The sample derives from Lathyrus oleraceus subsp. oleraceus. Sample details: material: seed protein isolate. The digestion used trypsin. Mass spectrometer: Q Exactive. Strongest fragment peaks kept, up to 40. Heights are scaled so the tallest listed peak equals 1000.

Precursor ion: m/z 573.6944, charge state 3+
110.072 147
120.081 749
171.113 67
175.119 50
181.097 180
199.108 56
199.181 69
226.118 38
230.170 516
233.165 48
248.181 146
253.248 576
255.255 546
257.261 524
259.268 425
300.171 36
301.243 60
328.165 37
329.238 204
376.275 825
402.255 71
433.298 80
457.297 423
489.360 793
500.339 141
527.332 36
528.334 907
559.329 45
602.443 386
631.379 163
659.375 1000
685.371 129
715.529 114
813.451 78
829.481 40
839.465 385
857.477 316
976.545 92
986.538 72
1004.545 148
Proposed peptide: [TMT6plex]-VQAMPTFLLLK[TMT6plex]
Conf.: moderate
Close rivals: [TMT6plex]-VQAMPTFILIK[TMT6plex] (very weak)
Labelled peaks for the leading candidate: 376.275 = y1, 489.360 = y2, 602.443 = y3, 715.529 = y4, 329.238 = b1, 457.297 = b2, 528.334 = b3, 659.375 = b4, 857.477 = b6, 1004.545 = b7, 839.465 = b6-18, 986.538 = b7-18, 301.243 = a1, 500.339 = a3, 631.379 = a4, 829.481 = a6, 976.545 = a7, 171.113 = int(PT-28), 181.097 = int(PT-18), 199.108 = int(PT), 120.081 = imm. F, 230.170 = cleaved tag